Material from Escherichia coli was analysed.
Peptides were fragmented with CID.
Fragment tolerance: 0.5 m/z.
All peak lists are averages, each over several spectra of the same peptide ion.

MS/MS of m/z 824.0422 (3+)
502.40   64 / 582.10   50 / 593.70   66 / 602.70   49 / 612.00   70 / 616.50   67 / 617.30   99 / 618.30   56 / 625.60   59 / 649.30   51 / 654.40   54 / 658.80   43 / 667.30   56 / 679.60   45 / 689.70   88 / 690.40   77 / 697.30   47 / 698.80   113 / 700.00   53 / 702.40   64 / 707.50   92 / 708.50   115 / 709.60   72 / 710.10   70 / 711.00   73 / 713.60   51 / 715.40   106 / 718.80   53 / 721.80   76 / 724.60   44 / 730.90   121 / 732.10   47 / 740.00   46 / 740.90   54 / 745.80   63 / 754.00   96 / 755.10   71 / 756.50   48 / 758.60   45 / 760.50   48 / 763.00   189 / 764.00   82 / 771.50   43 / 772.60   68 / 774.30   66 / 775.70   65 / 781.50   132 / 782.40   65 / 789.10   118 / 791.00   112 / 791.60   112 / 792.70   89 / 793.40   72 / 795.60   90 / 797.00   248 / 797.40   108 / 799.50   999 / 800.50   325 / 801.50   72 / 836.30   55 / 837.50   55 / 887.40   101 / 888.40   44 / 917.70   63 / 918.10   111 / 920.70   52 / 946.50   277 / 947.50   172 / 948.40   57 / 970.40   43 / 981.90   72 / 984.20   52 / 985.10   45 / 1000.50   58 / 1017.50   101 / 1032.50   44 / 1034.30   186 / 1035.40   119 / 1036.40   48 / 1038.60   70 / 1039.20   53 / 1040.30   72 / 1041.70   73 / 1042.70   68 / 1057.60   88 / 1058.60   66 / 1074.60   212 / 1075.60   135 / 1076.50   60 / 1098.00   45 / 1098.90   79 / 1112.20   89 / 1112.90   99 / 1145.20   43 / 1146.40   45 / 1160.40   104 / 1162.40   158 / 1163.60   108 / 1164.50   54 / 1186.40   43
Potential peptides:
1. C[+57.0215]SM[+15.9949]IEHIM[+15.9949]QSM[+15.9949]QFPAELIEK [high]
PTMs: carbamidomethylation on C1, oxidation on M3, oxidation on M8 and oxidation on M11 | Explained intensity: 39% | Bond coverage: 9 of 19 | Source protein: Negative modulator of initiation of replication (seqA, P0AFY8) | Taxon: Escherichia coli | Residues whose order the peaks leave open: C1-S2, M3-H6, Q9-M11, A15-E16, L17-K20
Annotated peaks: y4 = 502.40; y6 = 702.40; y7 = 799.50; y8 = 946.50; y9 = 1074.60; y18²⁺ = 1112.20; b6 = 774.30; b7 = 887.40; b8 = 1034.30; b11²⁺ = 698.80; b12²⁺ = 763.00; y9-NH3 = 1057.60; b12-H2O²⁺ = 754.00; b9 or b19²⁺ = 1162.40; y7 iso1 = 800.50; b7 iso1 = 888.40; y8 iso1 = 947.50; b8 iso1 = 1035.40; y9-NH3 iso1 = 1058.60; y9 iso1 = 1075.60